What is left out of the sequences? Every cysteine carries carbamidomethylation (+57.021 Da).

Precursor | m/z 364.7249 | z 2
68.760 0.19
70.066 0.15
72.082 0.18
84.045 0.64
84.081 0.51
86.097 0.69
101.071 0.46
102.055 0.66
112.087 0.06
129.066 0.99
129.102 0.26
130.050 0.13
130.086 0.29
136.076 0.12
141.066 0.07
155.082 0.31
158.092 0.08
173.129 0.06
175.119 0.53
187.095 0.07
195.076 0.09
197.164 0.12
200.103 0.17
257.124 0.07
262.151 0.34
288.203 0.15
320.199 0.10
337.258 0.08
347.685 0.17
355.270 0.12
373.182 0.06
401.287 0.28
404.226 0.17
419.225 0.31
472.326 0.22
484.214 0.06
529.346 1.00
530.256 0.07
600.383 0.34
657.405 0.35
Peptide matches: {"AGAGALLR": "very high"}
Mods: none | Chemical formula: C31H57N11O9 | Calculated monoisotopic mass: 727.4341 Da | Precursor mass error: +1.6 ppm | Bonds covered: 7 of 7 | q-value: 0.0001 | Source protein: Peripherin (PRPH, P41219) | Position in protein: 65-72
Annotation:
68.760 0.19 [n/a]
70.066 0.15 [n/a]
72.082 0.18 [n/a]
84.045 0.64 [n/a]
84.081 0.51 [n/a]
86.097 0.69 [L/I immonium]
101.071 0.46 [a2]
102.055 0.66 [n/a]
112.087 0.06 [R-NH3 immonium]
129.066 0.99 [b2]
129.102 0.26 [n/a]
130.050 0.13 [n/a]
130.086 0.29 [n/a]
136.076 0.12 [n/a]
141.066 0.07 [n/a]
155.082 0.31 [n/a]
158.092 0.08 [y1-NH3]
173.129 0.06 [n/a]
175.119 0.53 [y1]
187.095 0.07 [n/a]
195.076 0.09 [n/a]
197.164 0.12 [n/a]
200.103 0.17 [b3]
257.124 0.07 [b4]
262.151 0.34 [n/a]
288.203 0.15 [y2]
320.199 0.10 [n/a]
337.258 0.08 [n/a]
347.685 0.17 [n/a]
355.270 0.12 [n/a]
373.182 0.06 [n/a]
401.287 0.28 [y3]
404.226 0.17 [n/a]
419.225 0.31 [n/a]
472.326 0.22 [y4]
484.214 0.06 [n/a]
529.346 1.00 [y5]
530.256 0.07 [n/a]
600.383 0.34 [y6]
657.405 0.35 [y7]

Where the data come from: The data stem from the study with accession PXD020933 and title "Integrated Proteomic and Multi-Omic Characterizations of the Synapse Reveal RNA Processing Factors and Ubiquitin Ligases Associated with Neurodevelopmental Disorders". The study covers Homo sapiens and Mus musculus. Recorded for this sample: strain: hiPSC-derived induced neurons; material: induced neurons; time: 3 weeks; extract: postsynaptic density fraction. The proteins had been digested by trypsin. Data were collected with HCD fragmentation on Q Exactive.